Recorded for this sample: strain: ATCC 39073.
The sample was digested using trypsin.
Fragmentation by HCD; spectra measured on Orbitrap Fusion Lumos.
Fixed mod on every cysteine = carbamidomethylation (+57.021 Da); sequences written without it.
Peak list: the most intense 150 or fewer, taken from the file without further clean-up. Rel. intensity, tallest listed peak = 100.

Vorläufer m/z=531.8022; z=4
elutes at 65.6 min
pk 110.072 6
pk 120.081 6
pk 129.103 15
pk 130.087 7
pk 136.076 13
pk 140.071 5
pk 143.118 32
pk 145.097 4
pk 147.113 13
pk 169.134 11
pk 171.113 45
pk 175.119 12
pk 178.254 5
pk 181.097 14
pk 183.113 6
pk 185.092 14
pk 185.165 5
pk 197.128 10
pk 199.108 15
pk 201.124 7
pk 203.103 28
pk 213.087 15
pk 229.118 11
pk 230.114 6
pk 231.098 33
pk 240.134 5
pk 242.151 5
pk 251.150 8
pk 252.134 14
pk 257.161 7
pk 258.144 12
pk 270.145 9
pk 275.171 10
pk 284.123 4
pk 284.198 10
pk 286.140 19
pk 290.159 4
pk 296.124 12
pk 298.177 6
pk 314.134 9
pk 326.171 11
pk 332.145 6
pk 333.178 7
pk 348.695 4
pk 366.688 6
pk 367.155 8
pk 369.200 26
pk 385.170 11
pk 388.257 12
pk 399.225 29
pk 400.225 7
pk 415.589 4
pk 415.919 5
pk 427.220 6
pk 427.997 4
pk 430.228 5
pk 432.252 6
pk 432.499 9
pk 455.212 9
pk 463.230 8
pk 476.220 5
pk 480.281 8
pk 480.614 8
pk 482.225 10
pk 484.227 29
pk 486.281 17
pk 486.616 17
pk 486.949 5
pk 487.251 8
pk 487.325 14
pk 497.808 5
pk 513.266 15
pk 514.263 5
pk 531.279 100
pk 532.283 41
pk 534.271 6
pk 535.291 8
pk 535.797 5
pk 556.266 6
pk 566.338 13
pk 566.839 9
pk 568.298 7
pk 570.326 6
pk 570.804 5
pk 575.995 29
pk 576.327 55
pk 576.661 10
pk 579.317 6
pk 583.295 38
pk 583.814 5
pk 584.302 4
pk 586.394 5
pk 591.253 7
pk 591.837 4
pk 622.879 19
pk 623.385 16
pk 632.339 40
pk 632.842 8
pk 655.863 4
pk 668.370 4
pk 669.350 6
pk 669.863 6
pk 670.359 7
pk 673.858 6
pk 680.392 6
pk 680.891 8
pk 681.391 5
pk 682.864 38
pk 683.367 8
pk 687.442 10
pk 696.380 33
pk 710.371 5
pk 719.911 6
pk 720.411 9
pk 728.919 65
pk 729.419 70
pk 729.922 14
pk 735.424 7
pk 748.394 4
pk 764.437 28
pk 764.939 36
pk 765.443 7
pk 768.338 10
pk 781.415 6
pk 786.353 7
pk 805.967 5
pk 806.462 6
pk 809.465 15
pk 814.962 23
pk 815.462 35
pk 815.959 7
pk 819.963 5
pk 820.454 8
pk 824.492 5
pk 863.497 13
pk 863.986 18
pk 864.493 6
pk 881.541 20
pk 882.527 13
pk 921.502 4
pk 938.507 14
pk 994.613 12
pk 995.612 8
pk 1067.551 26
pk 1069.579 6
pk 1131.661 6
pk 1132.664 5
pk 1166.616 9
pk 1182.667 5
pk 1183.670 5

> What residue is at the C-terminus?
K = lysine.

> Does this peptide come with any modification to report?
Nope.

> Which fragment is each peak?
110.072 → immonium H
129.103 → y1-H2O
130.087 → y1-NH3
143.118 → a2
147.113 → y1
171.113 → b2
252.134 → int. PTA-H2O
257.161 → y2-H2O
258.144 → y2-NH3
270.145 → int. PTA
275.171 → y2
284.123 → int. APD
284.198 → b3
286.140 → int. GLD
296.124 → int. DPT-H2O
314.134 → int. DPT
326.171 → int. LDP
385.170 → int. DPTA
388.257 → y3
399.225 → b4
400.225 → b4 13C
415.589 → y11(3+)
415.919 → y11(3+) 13C
427.220 → int. LDPT
463.230 → int. PDIH
482.225 → int. PTAPD
486.281 → y13(3+)
486.616 → y13(3+) 13C
486.949 → y13(3+) 13C2
487.325 → y4
497.808 → y9(2+)
566.338 → y10(2+)
566.839 → y10(2+) 13C
575.995 → y16(3+)
576.327 → y16(3+) 13C
576.661 → y16(3+) 13C2
579.317 → b6-H2O
586.394 → y5
622.879 → y11(2+)
623.385 → y11(2+) 13C
680.392 → y12(2+)
680.891 → y12(2+) 13C
681.391 → y12(2+) 13C2
687.442 → y6
710.371 → b14-H2O(2+)
719.911 → y13-H2O(2+)
720.411 → y13-NH3(2+)
728.919 → y13(2+)
729.419 → y13(2+) 13C
729.922 → y13(2+) 13C2
764.437 → y14(2+)
764.939 → y14(2+) 13C
765.443 → y14(2+) 13C2
814.962 → y15(2+)
815.462 → y15(2+) 13C
815.959 → y15(2+) 13C2
994.613 → y9
995.612 → y9 13C
1131.661 → y10
1132.664 → y10 13C

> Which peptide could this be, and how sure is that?
LGLDPTAPDIHLGHTVVLQK
Match confidence: 0.99
Likely also present: TETPVEEILVDGHR [z=3] - y1 175.119, b2 231.098, b3 332.145, y3 369.200, y4 484.227, y5 583.295, y6 696.380, b7 786.353, y7 809.465, y8 938.507, y9 1067.551, y10 1166.616